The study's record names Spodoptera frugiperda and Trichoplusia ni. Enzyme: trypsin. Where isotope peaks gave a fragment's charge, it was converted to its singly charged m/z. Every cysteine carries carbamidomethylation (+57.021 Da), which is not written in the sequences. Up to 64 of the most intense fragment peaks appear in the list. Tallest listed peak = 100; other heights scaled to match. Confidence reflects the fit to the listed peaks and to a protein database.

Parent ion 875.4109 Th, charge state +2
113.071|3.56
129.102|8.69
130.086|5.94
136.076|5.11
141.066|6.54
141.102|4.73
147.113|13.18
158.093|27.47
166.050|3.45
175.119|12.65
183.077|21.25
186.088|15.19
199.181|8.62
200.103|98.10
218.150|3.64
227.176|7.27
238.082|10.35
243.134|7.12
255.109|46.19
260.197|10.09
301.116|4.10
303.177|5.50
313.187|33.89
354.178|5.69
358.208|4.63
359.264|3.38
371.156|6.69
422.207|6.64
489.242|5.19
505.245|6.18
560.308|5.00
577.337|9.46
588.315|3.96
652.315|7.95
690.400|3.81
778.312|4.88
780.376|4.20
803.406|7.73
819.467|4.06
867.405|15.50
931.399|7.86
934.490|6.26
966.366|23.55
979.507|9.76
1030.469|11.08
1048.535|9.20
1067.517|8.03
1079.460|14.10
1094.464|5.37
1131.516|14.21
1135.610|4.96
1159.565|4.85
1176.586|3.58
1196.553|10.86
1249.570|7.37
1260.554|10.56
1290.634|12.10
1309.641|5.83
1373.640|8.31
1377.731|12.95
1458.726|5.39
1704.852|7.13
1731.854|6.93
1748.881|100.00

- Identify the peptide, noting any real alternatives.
  AQILETYSQFM[Oxidation]GM[Oxidation]AK, near certain

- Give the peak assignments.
  129.102: y1-18, 130.086: y1-17, 136.076: imm Y, 147.113: y1, 183.077: b2-17, 200.103: b2, 218.150: y2, 313.187: b3, 358.208: y4-64, 422.207: y4, 505.245: y5-64, 652.315: y6-64, 780.376: y7-64, 867.405: y8-64, 931.399: y8, 1030.469: y9-64, 1094.464: y9, 1131.516: y10-64, 1260.554: y11-64, 1373.640: y12-64

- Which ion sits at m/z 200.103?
  That's b2 at m/z 200.103, in other words the first 2 residues (AQ), charge 1+.